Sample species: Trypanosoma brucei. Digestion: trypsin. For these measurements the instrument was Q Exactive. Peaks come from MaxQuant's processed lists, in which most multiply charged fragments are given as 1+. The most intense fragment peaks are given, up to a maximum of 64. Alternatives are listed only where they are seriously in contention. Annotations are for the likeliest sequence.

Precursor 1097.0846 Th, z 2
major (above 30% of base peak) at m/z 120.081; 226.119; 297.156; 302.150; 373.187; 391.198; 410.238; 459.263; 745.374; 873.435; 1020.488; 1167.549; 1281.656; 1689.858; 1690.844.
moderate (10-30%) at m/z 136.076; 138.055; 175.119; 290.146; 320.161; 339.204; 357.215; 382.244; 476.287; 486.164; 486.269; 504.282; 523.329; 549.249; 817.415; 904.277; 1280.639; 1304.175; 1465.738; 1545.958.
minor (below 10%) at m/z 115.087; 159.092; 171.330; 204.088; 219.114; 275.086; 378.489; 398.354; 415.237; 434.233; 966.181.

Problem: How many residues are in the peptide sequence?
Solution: 21 residues.

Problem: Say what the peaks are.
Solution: {"Imm-F": 120.081, "b2": 219.114, "internal-PQ": 226.119, "internal-PQA": 297.156, "b3-18": 302.150, "b3": 320.161, "internal-LPQ": 339.204, "internal-ATAL": 357.215, "b4-18": 373.187, "b4": 391.198, "internal-ALPQ": 410.238, "y4": 434.233, "a5": 476.287, "b5-18": 486.269, "b5": 504.282, "y5": 549.249, "y7": 745.374, "y9": 873.435, "y10": 1020.488, "y11": 1167.549, "y12": 1280.639, "y16": 1689.858}

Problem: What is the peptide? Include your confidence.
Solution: FATALPQAIIFFGAPVDDTAK
Estimated confidence: 99%